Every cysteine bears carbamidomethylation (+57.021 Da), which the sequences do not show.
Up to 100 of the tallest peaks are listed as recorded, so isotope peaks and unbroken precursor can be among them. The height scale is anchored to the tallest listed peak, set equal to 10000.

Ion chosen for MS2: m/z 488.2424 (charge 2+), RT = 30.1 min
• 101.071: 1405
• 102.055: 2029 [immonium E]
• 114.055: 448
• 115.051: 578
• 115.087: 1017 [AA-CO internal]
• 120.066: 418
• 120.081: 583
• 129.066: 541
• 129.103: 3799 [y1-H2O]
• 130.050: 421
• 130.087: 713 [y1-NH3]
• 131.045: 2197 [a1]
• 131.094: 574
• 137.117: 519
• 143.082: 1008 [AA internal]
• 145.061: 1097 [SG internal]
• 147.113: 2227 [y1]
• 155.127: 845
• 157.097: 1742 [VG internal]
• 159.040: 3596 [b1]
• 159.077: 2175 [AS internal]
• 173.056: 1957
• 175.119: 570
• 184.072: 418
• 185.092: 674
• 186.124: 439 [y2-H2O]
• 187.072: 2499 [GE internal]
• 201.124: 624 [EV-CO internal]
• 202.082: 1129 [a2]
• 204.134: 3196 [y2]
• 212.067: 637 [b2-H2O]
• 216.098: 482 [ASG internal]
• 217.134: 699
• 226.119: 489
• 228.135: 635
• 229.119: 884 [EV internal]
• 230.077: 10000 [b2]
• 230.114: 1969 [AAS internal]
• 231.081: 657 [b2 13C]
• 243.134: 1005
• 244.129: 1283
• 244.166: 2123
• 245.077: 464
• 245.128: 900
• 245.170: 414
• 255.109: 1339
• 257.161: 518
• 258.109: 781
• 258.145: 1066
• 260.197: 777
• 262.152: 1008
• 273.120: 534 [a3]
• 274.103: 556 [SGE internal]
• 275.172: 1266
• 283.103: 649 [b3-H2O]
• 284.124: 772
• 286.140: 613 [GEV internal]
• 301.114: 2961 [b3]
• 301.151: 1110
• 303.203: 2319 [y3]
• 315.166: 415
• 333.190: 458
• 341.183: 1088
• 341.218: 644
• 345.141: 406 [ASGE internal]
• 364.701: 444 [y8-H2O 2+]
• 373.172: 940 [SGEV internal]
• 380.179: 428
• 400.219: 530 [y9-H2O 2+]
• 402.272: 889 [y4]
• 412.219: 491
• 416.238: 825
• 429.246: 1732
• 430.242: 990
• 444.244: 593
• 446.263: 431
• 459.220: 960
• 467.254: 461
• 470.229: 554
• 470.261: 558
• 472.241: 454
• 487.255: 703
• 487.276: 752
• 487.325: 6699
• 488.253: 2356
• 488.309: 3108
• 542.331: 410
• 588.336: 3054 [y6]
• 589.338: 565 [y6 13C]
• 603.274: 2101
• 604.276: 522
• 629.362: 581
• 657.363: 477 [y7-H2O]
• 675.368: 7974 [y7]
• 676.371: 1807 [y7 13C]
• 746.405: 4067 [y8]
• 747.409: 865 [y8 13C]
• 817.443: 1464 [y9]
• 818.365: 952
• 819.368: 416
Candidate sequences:
- (+43.01)-DAASGEVVGK: 0.99
PTMs: carbamylation on the N-terminus; Elemental formula: C39H66N12O17; Error: +3.4 ppm; Share of listed intensity explained: 57%; Source protein: Thimet oligopeptidase (THOP1, P52888); Location: 401-410; Protein's organism: Homo sapiens

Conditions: Source species: Homo sapiens. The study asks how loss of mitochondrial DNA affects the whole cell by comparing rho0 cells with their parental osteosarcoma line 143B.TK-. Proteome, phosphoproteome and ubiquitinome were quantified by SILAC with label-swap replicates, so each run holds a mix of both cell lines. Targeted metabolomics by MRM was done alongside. The sample: material: cells; strain: 143B.TK- and its rho0 derivative (mixed); method: SILAC labelling, Q Exactive; silac mix: rho0 cells versus parental 143B.TK- cells. Digested with trypsin. Tandem mass spectra were obtained by HCD.